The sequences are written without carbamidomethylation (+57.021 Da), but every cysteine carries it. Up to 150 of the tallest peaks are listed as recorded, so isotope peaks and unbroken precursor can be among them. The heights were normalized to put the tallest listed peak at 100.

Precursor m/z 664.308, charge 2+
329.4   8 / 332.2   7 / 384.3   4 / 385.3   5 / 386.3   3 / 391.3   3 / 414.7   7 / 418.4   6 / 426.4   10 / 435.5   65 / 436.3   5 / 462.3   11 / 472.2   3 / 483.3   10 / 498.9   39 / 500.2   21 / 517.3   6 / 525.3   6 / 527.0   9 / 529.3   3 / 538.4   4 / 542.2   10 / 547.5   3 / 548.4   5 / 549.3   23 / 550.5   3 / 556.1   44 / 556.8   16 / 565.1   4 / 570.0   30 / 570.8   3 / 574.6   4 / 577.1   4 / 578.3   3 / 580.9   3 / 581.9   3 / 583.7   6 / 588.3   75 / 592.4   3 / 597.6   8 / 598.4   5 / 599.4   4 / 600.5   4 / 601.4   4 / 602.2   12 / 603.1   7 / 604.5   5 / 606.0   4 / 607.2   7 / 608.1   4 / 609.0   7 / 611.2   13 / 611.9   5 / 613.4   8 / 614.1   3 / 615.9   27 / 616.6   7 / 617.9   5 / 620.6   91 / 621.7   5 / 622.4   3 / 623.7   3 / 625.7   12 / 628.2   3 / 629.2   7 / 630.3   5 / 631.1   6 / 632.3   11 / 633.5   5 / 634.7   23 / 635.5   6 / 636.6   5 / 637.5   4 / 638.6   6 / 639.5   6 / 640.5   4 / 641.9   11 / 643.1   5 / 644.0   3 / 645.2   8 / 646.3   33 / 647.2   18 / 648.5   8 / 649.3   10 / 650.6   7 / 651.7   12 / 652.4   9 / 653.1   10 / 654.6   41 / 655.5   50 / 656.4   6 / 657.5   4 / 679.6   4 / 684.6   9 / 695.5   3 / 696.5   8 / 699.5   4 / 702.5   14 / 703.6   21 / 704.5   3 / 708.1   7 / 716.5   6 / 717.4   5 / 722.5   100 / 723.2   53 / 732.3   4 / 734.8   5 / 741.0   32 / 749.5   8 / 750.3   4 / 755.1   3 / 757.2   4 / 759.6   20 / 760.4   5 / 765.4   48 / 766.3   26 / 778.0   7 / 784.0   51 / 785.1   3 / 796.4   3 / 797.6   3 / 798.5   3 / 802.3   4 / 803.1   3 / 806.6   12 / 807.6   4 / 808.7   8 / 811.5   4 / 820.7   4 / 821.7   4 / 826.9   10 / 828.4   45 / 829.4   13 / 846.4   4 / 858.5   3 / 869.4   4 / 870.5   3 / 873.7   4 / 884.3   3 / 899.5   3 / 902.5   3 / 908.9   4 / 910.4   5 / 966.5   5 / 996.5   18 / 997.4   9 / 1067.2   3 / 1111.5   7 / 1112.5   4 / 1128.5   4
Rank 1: SEDPAPVDVENR
Confidence: very high
Formula: C54H86N16O23
Bonds covered: 7 of 11
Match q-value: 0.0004
Observed mass: 1326.601 Da
Order not fixed by the main ion series: S1-E2, P6-V7, E10-R12
Explained peaks: [(517.3, "y4+"), (632.3, "y5+"), (828.4, "y7+"), (899.5, "y8+"), (996.5, "y9+"), (498.9, "y9++"), (1111.5, "y10+"), (556.1, "y10++"), (500.2, "b5+"), (910.4, "b9+"), (472.2, "a5+"), (655.5, "prec-H2O++"), (829.4, "y7+ M+1"), (997.4, "y9+ M+1"), (1112.5, "y10+ M+1")]

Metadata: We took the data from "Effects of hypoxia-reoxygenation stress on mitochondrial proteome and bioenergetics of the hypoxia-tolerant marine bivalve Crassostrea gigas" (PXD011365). The sample derives from Magallana gigas. Experimental condition: material: gill mitochondria; extract: phosphoprotein-enriched mitochondrial proteins. Proteolysis was carried out with trypsin. Fragment masses are of low resolution, good to about 0.5 m/z.